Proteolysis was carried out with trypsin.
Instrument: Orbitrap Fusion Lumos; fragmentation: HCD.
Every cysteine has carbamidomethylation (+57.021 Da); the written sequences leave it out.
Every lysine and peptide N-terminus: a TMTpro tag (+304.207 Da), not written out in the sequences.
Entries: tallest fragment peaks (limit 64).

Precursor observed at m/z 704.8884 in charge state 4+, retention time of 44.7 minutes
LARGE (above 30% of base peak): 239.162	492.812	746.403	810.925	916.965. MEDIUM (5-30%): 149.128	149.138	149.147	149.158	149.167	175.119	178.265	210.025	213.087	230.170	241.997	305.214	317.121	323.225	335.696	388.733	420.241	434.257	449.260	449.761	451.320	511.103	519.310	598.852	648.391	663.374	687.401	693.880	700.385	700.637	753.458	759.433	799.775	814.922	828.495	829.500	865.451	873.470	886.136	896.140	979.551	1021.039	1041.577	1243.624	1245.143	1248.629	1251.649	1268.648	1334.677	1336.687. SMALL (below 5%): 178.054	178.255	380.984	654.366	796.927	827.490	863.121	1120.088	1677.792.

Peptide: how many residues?
Residues: 19.

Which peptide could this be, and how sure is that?
DVTRPTITTSDEPDTLYKR - 0.99

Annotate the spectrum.
175.119  y1
213.087  internal-PD
305.214  tag ion
388.733  b4^2
420.241  b1
492.812  y5^2
519.310  b2
598.852  y7^2
654.366  y8-H2O^2
663.374  y8^2
700.385  prec-H2O^4
700.637  prec-NH3^4
746.403  b11^2
753.458  y3-NH3
759.433  b4-NH3
799.775  y18^3
810.925  b12^2
814.922  y11^2
865.451  y12^2
916.965  b14^2
1021.039  y15^2